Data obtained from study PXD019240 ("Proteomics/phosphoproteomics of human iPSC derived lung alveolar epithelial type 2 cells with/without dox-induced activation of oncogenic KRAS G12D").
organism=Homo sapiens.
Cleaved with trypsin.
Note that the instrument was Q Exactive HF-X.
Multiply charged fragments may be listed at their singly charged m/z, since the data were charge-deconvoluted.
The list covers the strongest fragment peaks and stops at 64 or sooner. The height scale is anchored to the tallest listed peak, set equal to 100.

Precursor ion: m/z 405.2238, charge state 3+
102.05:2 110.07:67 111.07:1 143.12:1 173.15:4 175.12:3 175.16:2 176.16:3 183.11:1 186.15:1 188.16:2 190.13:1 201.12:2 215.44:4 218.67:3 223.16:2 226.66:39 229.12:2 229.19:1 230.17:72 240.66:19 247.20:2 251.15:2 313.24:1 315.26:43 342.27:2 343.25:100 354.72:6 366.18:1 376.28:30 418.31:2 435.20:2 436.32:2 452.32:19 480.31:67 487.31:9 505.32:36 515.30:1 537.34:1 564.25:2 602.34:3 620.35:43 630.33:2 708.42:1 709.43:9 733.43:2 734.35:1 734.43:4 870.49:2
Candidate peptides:
- (tmt)-LHGLEMER 0.95
Intensity explained: 63%
Bonds covered: 6 of 7
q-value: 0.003
Protein match: Kinesin-like protein KIFC1 (KIFC1, Q9BW19)
Position in protein: 290-297
Neutral mass: 1212.650 Da
Residues whose order the peaks leave open: M6-E7
Ion assignments: y1 175.12, y3 435.20, y4 564.25, y6 734.35, b1 343.25, b2 480.31, b2(2+) 240.66, b3 537.34, a1 315.26, a2 452.32, Imm-E 102.05, Imm-H 110.07, intact tag 230.17